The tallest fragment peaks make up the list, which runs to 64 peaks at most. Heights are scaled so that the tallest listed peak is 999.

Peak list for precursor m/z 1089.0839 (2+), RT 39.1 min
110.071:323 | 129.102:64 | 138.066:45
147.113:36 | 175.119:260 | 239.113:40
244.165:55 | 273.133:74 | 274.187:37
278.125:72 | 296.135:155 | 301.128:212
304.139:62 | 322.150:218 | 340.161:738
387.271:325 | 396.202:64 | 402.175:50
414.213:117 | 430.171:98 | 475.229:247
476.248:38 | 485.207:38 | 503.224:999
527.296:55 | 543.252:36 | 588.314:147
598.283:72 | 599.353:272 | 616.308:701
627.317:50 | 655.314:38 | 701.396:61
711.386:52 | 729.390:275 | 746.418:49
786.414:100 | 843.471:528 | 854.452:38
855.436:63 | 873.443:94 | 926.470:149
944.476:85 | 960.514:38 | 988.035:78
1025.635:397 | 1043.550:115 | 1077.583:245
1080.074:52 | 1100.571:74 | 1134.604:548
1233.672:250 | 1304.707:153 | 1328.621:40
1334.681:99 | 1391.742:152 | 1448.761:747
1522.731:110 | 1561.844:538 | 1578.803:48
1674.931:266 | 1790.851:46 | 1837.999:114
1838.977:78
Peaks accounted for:
y1 +R: 175.119
y2 +V: 274.187
y3 +I: 387.271
y5 +PD: 599.353
y6 +F: 746.418
y7 +P: 843.471
y9 +PH: 1077.583
y10 +G: 1134.604
y11 +V: 1233.672
y12 +A: 1304.707
y13 +S: 1391.742
y14 +G: 1448.761
y15 +I: 1561.844
y16 +I: 1674.931
y17 +Y: 1837.999
y18²⁺ +H: 988.035
b3 +TTH: 340.161
b4 +Y: 503.224
b5 +I: 616.308
b6 +I: 729.390
b7 +G: 786.414
b8 +S: 873.443
b9 +A: 944.476
b10 +V: 1043.550
b11 +G: 1100.571
b13 +PH: 1334.681
b15 +PF: 1578.803
b3-H2O: 322.150
b6-H2O: 711.386
b8-H2O: 855.436
b9-H2O: 926.470
a4: 475.229
a5: 588.314
a6: 701.396
p-H2O²⁺: 1080.074
int(TH): 239.113
int(HY-CO): 273.133
int(HY): 301.128
int(THY): 402.175
int(HYI): 414.213
int(HYII): 527.296
imm. H: 110.071
What it could be: {"TTHYIIGSAVGPHPFPDIVR": "99%"}
Mods: none; Monoisotopic mass: 2176.1429 Da; Explained intensity: 85%; Bonds covered: 16 of 19; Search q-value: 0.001; Protein: Tryptophan synthase (PCOR1329_LOCUS27605, A0ABN9S913)

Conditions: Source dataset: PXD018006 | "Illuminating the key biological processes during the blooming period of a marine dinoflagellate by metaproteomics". Sample origin: Prorocentrum donghaiense. Sample details: material: cells (field phytoplankton); setting: coastal sea, dinoflagellate bloom area; extract: tryptic peptides, high-pH reversed-phase fraction. Enzyme: trypsin. Instrument = Q Exactive HF; fragmentation = HCD.